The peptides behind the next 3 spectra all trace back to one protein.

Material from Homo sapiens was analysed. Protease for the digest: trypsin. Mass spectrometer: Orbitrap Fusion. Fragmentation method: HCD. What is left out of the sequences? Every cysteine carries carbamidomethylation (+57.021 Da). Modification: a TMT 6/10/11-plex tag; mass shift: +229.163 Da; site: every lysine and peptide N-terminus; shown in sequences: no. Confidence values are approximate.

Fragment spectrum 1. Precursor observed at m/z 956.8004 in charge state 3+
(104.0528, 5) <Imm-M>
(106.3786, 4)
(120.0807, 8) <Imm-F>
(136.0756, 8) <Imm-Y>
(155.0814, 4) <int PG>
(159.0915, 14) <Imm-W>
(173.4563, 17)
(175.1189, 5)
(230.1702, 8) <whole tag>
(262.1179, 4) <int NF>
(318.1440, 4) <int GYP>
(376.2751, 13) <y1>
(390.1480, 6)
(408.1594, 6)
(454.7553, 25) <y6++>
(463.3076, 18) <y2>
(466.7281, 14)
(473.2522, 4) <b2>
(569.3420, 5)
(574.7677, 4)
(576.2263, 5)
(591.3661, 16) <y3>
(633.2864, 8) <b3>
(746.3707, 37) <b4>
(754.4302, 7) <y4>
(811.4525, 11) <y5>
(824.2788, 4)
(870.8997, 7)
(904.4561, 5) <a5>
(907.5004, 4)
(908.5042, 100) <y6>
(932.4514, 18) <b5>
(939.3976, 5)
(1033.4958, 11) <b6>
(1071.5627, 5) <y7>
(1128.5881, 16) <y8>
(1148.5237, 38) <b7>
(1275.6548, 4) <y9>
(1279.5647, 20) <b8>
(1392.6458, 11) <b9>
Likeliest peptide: NECLWTDMLSNFGYPGYQSK
Confidence in the match: 0.99

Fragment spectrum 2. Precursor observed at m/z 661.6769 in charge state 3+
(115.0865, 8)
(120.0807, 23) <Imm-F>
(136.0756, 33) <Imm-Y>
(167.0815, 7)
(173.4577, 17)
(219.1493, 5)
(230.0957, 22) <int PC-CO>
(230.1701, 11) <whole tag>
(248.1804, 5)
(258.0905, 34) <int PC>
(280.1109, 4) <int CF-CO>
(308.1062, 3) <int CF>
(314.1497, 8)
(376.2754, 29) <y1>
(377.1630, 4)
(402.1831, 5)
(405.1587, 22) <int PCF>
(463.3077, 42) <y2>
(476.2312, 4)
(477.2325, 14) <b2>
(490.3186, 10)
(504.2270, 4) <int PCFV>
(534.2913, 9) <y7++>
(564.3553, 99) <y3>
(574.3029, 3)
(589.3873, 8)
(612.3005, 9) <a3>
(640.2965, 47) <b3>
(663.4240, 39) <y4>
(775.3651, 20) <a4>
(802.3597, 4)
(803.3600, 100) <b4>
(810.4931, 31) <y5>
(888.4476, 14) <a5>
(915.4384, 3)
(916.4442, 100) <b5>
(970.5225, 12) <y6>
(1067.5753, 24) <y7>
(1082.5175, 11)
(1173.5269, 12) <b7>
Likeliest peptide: SCYYLPCFVTSK
Confidence in the match: 0.99

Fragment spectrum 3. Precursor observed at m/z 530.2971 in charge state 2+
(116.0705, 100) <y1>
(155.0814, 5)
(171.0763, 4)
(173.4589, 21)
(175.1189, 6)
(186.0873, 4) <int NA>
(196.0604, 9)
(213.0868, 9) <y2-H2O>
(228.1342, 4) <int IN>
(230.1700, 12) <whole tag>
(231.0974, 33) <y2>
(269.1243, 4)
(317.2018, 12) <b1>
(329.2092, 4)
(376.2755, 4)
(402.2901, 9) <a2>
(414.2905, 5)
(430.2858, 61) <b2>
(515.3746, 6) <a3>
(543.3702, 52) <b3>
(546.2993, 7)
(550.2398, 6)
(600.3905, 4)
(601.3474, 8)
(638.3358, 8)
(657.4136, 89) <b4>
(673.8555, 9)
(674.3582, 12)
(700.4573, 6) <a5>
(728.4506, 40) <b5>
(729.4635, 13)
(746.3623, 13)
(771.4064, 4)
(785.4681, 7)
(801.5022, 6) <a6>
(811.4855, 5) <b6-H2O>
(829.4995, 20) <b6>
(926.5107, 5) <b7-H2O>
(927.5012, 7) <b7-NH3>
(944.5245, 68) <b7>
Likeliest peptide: SIINATDP
Confidence in the match: 0.99

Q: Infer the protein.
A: Metalloproteinase inhibitor 3 (TIMP3, P35625).

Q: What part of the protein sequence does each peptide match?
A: SCYYLPCFVTSK (149-160), NECLWTDMLSNFGYPGYQSK (161-180), SIINATDP (204-211).

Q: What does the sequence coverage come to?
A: The covered part amounts to 40 of 211 residues (19%).